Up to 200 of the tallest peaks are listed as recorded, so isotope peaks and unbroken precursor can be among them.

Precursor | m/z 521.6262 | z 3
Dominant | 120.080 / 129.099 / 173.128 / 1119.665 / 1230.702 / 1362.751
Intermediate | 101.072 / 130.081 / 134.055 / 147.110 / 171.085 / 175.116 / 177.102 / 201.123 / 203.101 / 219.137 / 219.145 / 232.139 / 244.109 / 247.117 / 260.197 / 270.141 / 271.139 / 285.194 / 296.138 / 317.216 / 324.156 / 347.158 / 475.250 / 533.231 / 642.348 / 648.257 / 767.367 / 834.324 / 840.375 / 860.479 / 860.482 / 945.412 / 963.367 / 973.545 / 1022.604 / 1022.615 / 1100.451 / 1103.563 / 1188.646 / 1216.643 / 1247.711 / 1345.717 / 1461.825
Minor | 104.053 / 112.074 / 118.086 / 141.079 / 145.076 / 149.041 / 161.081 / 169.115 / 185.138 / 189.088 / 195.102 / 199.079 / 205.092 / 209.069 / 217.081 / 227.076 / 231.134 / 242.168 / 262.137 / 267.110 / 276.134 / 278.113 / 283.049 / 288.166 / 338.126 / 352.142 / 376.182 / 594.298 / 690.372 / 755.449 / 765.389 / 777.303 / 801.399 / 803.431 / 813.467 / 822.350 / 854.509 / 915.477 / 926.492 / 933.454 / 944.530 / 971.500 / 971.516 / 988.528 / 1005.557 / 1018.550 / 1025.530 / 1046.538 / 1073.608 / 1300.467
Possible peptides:
1. TVDQPPRPQNIGIK | very high, 99%
Formula: C68H115N21O21; Calculated monoisotopic mass: 1561.8576 Da; Precursor error: -0.6 ppm; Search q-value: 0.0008; Measured neutral mass: 1561.857 Da; Order not fixed by the main ion series: P6-I11
Annotation:
| m/z | ion |
|---|---|
| 101.072 | immonium Q |
| 147.110 | y1 |
| 173.128 | a2 |
| 201.123 | b2 |
| 260.197 | y2 |
| 317.216 | y3 |
| 690.372 | int. PPRPQN |
| 1022.615 | y9 |
| 1119.665 | y10 |
| 1230.702 | y11-NH3 |
| 1247.711 | y11 |
| 1345.717 | y12-NH3 |
| 1362.751 | y12 |
| 1461.825 | y13 |

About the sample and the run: Protein digestion was performed with trypsin.